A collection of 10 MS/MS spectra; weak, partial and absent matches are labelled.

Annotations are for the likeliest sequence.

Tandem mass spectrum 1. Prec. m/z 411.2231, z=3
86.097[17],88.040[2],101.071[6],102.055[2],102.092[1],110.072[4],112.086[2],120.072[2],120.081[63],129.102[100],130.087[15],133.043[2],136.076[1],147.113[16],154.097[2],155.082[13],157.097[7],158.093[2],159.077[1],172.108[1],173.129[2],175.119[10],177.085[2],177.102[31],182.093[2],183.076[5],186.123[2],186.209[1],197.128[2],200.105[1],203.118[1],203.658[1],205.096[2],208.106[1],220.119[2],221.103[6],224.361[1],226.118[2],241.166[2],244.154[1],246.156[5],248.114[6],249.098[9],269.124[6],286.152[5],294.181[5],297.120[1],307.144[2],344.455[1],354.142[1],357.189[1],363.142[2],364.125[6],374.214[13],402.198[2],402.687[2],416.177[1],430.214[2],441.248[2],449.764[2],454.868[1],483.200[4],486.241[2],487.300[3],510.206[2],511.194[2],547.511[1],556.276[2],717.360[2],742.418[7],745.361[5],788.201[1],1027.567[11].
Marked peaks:
y1 +R 175.119
y2 +A 246.156
y3 +Q 374.214
y4 +I 487.300
y4(2+) 244.154
y7 +PSA 742.418
y8(2+) +R 449.764
y9 +E 1027.567
b2 +GF 205.096
b7 745.361
y1-NH3 158.093
y3-NH3 357.189
y8-NH3(2+) 441.248
a2 177.102
Imm-L/I 86.097
Imm-Q 101.071
Imm-E 102.055
Imm-R-NH3 112.086
Imm-F 120.081
Possible peptides:
1. GFERPSAIQAR | confident
Modifications: none

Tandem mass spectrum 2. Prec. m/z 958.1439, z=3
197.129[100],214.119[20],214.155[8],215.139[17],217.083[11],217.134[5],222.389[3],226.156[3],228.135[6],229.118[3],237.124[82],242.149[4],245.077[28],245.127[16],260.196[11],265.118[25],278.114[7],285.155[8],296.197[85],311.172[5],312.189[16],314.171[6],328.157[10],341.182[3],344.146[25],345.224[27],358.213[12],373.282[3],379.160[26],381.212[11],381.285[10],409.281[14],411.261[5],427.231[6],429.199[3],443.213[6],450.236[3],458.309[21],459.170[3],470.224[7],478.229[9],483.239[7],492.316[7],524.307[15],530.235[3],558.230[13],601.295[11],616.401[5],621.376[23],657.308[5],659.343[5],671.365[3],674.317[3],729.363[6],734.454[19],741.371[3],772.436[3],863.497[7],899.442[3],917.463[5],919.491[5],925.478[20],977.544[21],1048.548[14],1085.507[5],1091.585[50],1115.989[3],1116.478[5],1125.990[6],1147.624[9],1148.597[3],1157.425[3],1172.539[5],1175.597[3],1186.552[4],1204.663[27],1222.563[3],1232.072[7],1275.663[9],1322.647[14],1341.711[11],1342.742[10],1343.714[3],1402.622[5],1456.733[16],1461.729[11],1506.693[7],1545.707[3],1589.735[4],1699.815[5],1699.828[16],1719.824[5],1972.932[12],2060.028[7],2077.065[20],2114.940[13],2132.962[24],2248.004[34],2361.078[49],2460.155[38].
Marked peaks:
y3 +GLR 345.224
y4 +L 458.309
y5 +Y 621.376
y6 +L 734.454
y7 +E 863.497
y8 +N 977.544
y9 +N 1091.585
y10 +L 1204.663
y11 +H 1341.711
y11(2+) 671.365
y12 +D 1456.733
y14 +NE 1699.828
y17 +GTD 1972.932
y18 +C[Carbamidomethyl] 2132.962
y19 +D 2248.004
y20 +L 2361.078
y21 +V 2460.155
b2 +TL 215.139
b3 +P 312.189
b4 +V 411.261
y18-H2O 2114.940
y19-NH3(2+) 1115.989
y20-NH3(2+) 1172.539
b2-H2O 197.129
b5-H2O 492.316
TD internal 217.083
LN internal 228.135
LD internal 229.118
ED internal 245.077
PVV internal 296.197
LPVV internal 409.281
PVVLD internal 524.307
Possible peptides:
1. TLPVVLDC[Carbamidomethyl]GTDNEDHLNNELYLGLR picked at isotope +2 | confident
Modifications: carbamidomethylation on C8

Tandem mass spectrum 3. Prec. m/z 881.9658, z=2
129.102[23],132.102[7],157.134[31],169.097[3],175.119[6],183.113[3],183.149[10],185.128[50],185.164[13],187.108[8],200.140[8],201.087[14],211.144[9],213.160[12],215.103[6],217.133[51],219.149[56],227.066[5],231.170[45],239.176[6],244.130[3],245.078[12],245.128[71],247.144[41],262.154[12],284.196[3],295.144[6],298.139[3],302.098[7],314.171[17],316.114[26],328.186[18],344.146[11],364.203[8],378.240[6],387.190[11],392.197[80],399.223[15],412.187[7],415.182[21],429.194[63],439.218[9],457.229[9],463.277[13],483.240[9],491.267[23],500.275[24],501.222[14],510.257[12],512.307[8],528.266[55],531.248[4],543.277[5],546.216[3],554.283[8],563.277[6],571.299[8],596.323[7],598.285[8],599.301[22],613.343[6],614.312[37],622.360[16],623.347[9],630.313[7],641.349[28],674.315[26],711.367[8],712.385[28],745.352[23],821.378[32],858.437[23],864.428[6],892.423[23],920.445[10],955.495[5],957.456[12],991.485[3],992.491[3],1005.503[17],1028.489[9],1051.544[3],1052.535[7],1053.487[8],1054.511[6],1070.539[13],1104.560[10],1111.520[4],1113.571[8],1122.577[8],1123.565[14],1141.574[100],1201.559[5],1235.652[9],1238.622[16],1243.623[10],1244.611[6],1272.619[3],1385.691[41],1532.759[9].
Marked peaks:
y1 +L 132.102
y2 +V 231.170
y3 +F 378.240
y5 +PF 622.360
y9 1051.544
y10 +A 1122.577
b2 +LA 185.128
b3 +E 314.171
b4 +D 429.194
b5 +V 528.266
b6 +L 641.349
b7 +A 712.385
b10 +KDD 1070.539
b11 +A 1141.574
b12 +P 1238.622
b13 +F 1385.691
b14 +F 1532.759
y2-H2O 213.160
y10-H2O 1104.560
b5-H2O 510.257
b10-H2O 1052.535
b11-H2O 1123.565
a2 157.134
a5 500.275
a11 1113.571
VLA internal 284.196
DDA internal 302.098
AED internal 316.114
DVL internal 328.186
EDV internal 344.146
PFF internal 392.197
DVLA internal 399.223
AEDV internal 415.182
EDVL internal 457.229
PFFV internal 491.267
Possible peptides:
1. LAEDVLAKDDAPFFVL | confident
Modifications: none

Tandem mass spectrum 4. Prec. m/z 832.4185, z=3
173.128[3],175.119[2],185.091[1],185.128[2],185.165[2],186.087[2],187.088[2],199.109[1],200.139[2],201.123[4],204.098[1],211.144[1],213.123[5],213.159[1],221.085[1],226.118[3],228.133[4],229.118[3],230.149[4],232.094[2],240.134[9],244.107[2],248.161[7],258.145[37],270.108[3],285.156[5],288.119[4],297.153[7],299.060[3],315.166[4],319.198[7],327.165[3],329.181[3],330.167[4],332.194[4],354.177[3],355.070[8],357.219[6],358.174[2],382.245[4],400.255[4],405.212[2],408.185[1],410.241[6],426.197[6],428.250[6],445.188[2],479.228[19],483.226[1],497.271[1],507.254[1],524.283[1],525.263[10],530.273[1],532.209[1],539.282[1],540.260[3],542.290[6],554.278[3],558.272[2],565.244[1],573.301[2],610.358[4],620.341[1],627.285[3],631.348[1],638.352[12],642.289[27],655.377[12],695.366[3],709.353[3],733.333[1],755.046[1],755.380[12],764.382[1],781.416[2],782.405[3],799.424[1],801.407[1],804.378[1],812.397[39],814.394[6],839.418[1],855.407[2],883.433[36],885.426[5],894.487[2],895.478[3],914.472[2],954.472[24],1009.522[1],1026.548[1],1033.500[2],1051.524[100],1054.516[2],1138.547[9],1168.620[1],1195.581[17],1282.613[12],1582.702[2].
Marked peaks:
y2 +TK 248.161
y3 +A 319.198
y4 +C[Carbamidomethyl] 479.228
y5 +Y 642.289
y6 +L 755.380
y7 +G 812.397
y8 +A 883.433
y9 +A 954.472
y10 +P 1051.524
y11 +S 1138.547
y12 +G 1195.581
y13 +S 1282.613
b3 +SGI 258.145
b4 +V 357.219
b5 +A 428.250
b6 +N 542.290
b7 +L 655.377
b9 +GS 799.424
b12 +IGG 1026.548
y10-H2O 1033.500
y17-H2O(2+) 839.418
b3-H2O 240.134
b5-H2O 410.241
b6-H2O 524.283
b6-NH3 525.263
b7-NH3 638.352
b8-NH3 695.366
b9-H2O 781.416
b9-NH3 782.405
b10-NH3 895.478
b12-NH3 1009.522
a3 230.149
a5 400.255
SI-CO internal 173.128
SP internal 185.091
IV-CO internal 185.165
AN internal 186.087
NL-CO internal 200.139
SI internal 201.123
IV internal 213.159
NL internal 228.133
SGS internal 232.094
GW internal 244.107
VAN internal 285.156
PAAG internal 297.153
GSIG internal 315.166
SPAA internal 327.165
AGLY internal 405.212
PAAGLY internal 573.301
Possible peptides:
1. SGIVANLGSIGGWSGSPAAGLYC[Carbamidomethyl]ATK picked at isotope +1 | confident
Modifications: carbamidomethylation on C23

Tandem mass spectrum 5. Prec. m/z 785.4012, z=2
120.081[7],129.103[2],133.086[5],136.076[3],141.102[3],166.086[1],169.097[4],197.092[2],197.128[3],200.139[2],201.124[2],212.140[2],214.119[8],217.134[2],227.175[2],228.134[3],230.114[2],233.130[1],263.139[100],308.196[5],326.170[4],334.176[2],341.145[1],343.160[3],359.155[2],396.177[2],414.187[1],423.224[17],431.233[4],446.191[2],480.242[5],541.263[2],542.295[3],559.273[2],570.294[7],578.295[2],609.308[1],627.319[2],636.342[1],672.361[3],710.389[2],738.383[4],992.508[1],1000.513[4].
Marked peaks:
y1 +F 166.086
y2 +P 263.139
y3 +A 334.176
y4 +P 431.233
y5 +F 578.295
y9 1000.513
b2 +VN 214.119
b6 570.294
b10 992.508
b2-NH3 197.092
a6 542.295
PA-CO internal 141.102
PA internal 169.097
NI-CO internal 200.139
NI internal 228.134
PPL internal 308.196
PLD internal 326.170
DAGP internal 341.145
NID internal 343.160
PPLD internal 423.224
Imm-F 120.081
Possible peptides:
1. VNIDAGPPLDFPAPF | confident
Modifications: none

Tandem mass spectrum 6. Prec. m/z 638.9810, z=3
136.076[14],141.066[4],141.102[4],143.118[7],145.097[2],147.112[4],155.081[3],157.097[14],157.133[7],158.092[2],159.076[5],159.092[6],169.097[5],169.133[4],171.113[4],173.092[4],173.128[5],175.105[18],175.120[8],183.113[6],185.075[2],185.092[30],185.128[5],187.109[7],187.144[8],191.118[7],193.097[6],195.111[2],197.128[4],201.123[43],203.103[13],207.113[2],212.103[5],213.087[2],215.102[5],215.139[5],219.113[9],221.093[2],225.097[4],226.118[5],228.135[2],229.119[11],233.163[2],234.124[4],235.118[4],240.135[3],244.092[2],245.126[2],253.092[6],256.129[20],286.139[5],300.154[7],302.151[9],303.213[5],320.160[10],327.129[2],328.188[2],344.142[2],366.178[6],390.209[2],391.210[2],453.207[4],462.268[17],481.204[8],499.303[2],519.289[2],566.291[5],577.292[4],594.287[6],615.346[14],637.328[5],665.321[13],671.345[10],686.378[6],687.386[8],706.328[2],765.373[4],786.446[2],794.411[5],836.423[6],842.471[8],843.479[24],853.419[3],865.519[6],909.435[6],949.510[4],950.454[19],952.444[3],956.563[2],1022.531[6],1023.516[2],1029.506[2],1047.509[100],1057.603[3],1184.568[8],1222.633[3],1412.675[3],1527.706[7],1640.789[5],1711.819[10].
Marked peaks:
y1 +R 175.120
y4 +SLS 462.268
y5 +D 577.292
y6 +E 706.328
y8 +PF 950.454
y9 +P 1047.509
y10 +H 1184.568
y12 +ID 1412.675
y13 +D 1527.706
y14 +L 1640.789
y15 +A 1711.819
b2 +TT 203.103
y1-NH3 158.092
y2-NH3 245.126
y9-H2O 1029.506
b2-H2O 185.092
b3-H2O 256.129
a2 175.105
ALD internal 300.154
DID internal 344.142
IDH internal 366.178
DIDH internal 481.204
Possible peptides:
1. TTALDIDHPPFEDSLSR picked at isotope +1 | confident
Modifications: none

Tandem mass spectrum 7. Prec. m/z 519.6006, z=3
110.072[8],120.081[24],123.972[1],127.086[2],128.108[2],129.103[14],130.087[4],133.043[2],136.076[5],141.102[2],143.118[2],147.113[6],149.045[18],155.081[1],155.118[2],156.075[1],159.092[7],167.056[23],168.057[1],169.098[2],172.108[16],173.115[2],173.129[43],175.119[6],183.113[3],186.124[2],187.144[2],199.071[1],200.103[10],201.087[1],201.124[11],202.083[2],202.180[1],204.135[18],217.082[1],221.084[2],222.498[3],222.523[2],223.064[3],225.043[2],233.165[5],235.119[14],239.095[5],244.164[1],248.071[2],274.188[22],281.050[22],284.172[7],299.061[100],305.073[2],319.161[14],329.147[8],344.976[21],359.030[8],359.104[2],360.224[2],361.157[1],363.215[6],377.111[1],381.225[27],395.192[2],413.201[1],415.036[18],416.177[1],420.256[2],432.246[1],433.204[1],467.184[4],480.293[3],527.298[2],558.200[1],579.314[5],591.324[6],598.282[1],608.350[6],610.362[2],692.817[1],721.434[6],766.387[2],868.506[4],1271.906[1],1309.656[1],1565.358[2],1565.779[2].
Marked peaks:
y1 +K 147.113
y2 +H 284.172
y3 +P 381.225
y4 +V 480.293
y5 +Q 608.350
y6 +I 721.434
y7 +F 868.506
b2 +[Carbamidomethyl]-AA 200.103
b3 +E 329.147
b4 +S 416.177
y1-H2O 129.103
y1-NH3 130.087
y3-H2O 363.215
y5-NH3 591.324
b5-H2O 558.200
a2 172.108
ESC[Carbamidomethyl]-H2O internal 359.104
SC[Carbamidomethyl]L internal 361.157
ESC[Carbamidomethyl] internal 377.111
Imm-H 110.072
Imm-F 120.081
Imm-C(cam) 133.043
Possible peptides:
1. [Carbamidomethyl]-AAESC[Carbamidomethyl]LFIQVPHK | leaning

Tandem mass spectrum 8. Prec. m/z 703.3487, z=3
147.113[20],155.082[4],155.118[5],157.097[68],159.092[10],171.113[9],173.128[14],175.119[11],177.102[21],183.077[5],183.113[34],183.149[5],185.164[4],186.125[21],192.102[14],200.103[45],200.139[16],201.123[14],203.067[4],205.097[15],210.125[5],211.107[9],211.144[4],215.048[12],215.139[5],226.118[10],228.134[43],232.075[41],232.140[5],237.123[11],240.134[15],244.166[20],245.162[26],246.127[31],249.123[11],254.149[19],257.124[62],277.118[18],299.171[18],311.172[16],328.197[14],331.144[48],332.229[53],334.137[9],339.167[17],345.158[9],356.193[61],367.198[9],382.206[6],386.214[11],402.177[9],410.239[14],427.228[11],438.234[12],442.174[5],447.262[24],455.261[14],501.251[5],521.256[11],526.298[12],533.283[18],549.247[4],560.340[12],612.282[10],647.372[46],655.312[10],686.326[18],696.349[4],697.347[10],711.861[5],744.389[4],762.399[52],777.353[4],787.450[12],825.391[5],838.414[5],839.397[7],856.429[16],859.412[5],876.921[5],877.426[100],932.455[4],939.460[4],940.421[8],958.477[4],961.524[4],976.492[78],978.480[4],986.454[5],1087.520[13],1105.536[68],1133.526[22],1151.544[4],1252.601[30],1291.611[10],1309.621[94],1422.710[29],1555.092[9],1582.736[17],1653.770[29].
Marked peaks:
y1 +K 147.113
y3 +GK 332.229
y5 +LN[Deamidated] 560.340
y6 +S 647.372
y7 +D 762.399
y8 +D 877.426
y9 +V 976.492
y10 +E 1105.536
y11 +F 1252.601
y12 +G 1309.621
y12(2+) 655.312
y13 +L 1422.710
y13(2+) 711.861
y14 +C[Carbamidomethyl] 1582.736
y15 +A 1653.770
y16(2+) +V 876.921
b2 +VG 157.097
b3 +A 228.134
b4 +Q 356.193
b5 +V 455.261
b6 +A 526.298
b7 +C[Carbamidomethyl] 686.326
b9 +LG 856.429
y7-H2O 744.389
y8-H2O 859.412
y9-H2O 958.477
y10-H2O 1087.520
y12-H2O 1291.611
b3-H2O 210.125
b4-NH3 339.167
b5-NH3 438.234
a3 200.139
a4 328.197
precursor-H2O(3+) 697.347
VA internal 171.113
SL-CO internal 173.128
GF-CO internal 177.102
SL-H2O internal 183.113
GK internal 186.125
AQ internal 200.103
SL internal 201.123
DS internal 203.067
GF internal 205.097
AC[Carbamidomethyl] internal 232.075
FE-CO internal 249.123
GAQ internal 257.124
FE internal 277.118
AQV internal 299.171
VAC[Carbamidomethyl] internal 331.144
GFE internal 334.137
AC[Carbamidomethyl]L internal 345.158
AC[Carbamidomethyl]LG internal 402.177
Possible peptides:
1. VGAQVAC[Carbamidomethyl]LGFEVDDSLN[Deamidated]GKK | confident
Modifications: carbamidomethylation on C7 and deamidation on N17

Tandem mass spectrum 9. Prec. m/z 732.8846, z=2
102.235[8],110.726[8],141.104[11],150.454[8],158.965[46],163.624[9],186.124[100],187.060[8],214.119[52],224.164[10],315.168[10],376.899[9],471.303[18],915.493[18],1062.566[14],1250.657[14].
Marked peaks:
y4 471.303
y8 915.493
y9 +F 1062.566
y11 +TS 1250.657
b2 +NV 214.119
b3 +T 315.168
a2 186.124
Possible peptides:
1. NVTSFSQQTPARK picked at isotope +1 | fairly confident
Modifications: none

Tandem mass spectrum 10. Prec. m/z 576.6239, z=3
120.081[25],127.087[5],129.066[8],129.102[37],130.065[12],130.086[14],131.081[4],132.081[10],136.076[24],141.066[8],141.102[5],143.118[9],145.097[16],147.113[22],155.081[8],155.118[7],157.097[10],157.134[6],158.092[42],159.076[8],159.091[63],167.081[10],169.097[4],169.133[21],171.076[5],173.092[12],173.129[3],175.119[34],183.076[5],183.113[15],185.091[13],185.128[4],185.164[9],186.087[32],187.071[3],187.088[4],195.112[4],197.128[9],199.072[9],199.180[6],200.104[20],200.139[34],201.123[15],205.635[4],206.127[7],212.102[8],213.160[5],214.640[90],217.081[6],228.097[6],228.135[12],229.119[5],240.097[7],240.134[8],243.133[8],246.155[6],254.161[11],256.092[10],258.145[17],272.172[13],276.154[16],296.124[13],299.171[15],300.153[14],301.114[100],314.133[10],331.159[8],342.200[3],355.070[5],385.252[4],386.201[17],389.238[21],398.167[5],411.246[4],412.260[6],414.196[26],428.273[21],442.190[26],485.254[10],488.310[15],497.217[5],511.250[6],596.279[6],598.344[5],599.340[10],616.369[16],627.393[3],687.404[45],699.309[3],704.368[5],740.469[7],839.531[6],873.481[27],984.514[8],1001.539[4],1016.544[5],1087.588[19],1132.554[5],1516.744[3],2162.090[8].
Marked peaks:
y1 +K 147.113
y2 +E 276.154
y3 +I 389.238
y4 +V 488.310
y5 +Q 616.369
y6 +A 687.404
y7 +W 873.481
y8 +Q 1001.539
b2 +[Carbamidomethyl]-GA 186.087
b3 +D 301.114
b4 +I 414.196
b5 +P 511.250
y1-H2O 129.102
y1-NH3 130.086
y2-H2O 258.145
y5-NH3 599.340
y8-NH3 984.514
a2 158.092
a4 386.201
PSE-H2O internal 296.124
AQV internal 299.171
ADI internal 300.153
PSE internal 314.133
VIE internal 342.200
PSEQ internal 442.190
WAQV internal 485.254
PSEQWA internal 699.309
Imm-W 159.091
b2 13C 187.088
Possible peptides:
1. [Carbamidomethyl]-GADIPSEQWAQVIEK | leaning

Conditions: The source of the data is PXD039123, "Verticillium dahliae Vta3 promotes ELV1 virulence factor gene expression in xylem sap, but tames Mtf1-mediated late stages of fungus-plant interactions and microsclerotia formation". Organism of origin: Verticillium dahliae JR2. The study examines how the transcription factor Vta3 of the tomato wilt fungus Verticillium dahliae controls virulence genes and the regulator Mtf1. For proteomics, GFP-Trap pull-downs from the wild type, a free-GFP strain and a Vta3-GFP strain tested whether Mtf1 co-purifies with Vta3. The digesting enzyme was trypsin. Acquired on Q Exactive HF. Fragments with a clear isotope pattern were recalculated as singly charged ions.